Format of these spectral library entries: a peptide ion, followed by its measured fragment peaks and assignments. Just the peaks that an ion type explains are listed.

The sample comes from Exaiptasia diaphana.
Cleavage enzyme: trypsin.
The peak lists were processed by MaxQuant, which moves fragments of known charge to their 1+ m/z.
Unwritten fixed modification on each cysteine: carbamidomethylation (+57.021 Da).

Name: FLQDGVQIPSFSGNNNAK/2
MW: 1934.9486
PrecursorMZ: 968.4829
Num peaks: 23
120.081 16 imm(F)
129.102 6 y1-H2O
233.165 13 a2
242.150 7 int. LQ
244.093 5 int. QD
261.160 8 b2
272.124 5 int. DGV
301.115 6 int. QDG
389.219 6 b3
400.184 10 int. QDGV
419.193 5 int. PSFS
446.237 6 y4
543.255 5 b5-H2O
617.302 9 y6
660.337 6 b6
704.339 10 y7
851.400 7 y8
938.435 6 y9
1017.474 5 y10-H2O
1018.461 22 y10-NH3
1035.487 100 y10
1148.570 11 y11
1259.606 6 y12-NH3
Certainty: 99%

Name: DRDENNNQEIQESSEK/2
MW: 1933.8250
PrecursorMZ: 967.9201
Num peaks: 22
129.103 36 y1-H2O
130.087 17 y1-NH3
147.114 23 y1
258.146 13 y2-H2O
363.189 20 y3
450.221 41 y4
579.265 19 y5
690.298 15 y6-NH3
707.324 20 y6
820.406 12 y7
858.336 15 b7
986.395 22 b8
1087.442 22 a9
1098.413 13 b9-NH3
1115.439 89 b9
1200.526 16 a10
1228.526 34 b10
1328.584 12 a11
1356.584 23 b11
1457.629 16 a12
1485.626 24 b12
1934.840 100 precursor
Certainty: 99%

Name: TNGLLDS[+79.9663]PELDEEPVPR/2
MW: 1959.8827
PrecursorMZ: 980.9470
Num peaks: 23
175.119 9 y1
216.098 24 b2
255.109 8 b3-H2O
255.146 11 y2-NH3
272.172 31 y2
273.119 76 b3
285.156 8 int. NGL
358.209 23 a4
368.193 7 b4-H2O
369.178 8 b4-NH3
386.204 13 b4
468.293 70 y4
597.337 22 y5
625.308 7 y11-H3PO4 2+
708.366 6 y6-H2O
726.379 45 y6
841.409 41 y7
954.488 36 y8
1083.533 10 y9
1180.585 96 y10
1249.608 38 y11-H3PO4
1364.634 100 y12-H3PO4
1477.720 41 y13-H3PO4
Certainty: 99%

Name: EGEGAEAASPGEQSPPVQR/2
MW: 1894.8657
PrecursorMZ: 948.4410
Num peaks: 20
129.067 5 int. GA
175.120 14 y1
187.072 11 b2
201.088 6 int. AE
244.094 4 int. GEG
258.110 9 int. EQ
303.178 5 y2
355.126 14 b4-H2O
426.164 13 b5-H2O
555.208 9 b6-H2O
579.328 11 y5-NH3
596.354 32 y5
683.386 7 y6
811.449 11 y7
997.512 7 y9
1094.563 100 y10
1181.596 51 y11
1252.635 34 y12
1323.671 26 y13
1452.717 13 y14
Certainty: 99%